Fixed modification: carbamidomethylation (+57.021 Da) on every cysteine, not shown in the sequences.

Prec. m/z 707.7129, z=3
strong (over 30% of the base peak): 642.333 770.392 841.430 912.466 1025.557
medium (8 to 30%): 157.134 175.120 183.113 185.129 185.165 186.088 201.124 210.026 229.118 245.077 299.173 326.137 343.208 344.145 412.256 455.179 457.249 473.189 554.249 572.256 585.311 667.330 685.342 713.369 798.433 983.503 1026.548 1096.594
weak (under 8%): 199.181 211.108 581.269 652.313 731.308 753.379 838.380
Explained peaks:
internal LA-CO 157.134
y1 175.120
internal LA 185.129
internal GQ 186.088
a2 201.124
b2-H2O 211.108
b2 229.118
internal DE 245.077
internal LGQ 299.173
b3-H2O 326.137
y3 343.208
b3 344.145
internal ILGQ 412.256
b4-H2O 455.179
y4 457.249
b4 473.189
b5-H2O 554.249
b5 572.256
y5 585.311
y6 642.333
b6-H2O 667.330
b6 685.342
y7 713.369
y8 770.392
b7 798.433
y9 841.430
y10 912.466
b9 983.503
y11 1025.557
b10 1096.594
Putative IDs: {"EVDEVILGQILAAGAGQNPAR": "very strong, 99%"}
Modifications: none; Chemical formula: C91H153N27O31; Mass error: -2.7 ppm; Matched intensity: 89%; Bonds covered: 17 of 20; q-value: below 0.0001; Order taken from the database: E1-V2, G8-Q9, P19-A20

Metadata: The digesting enzyme was trypsin. What were the spectra measured on? Q Exactive.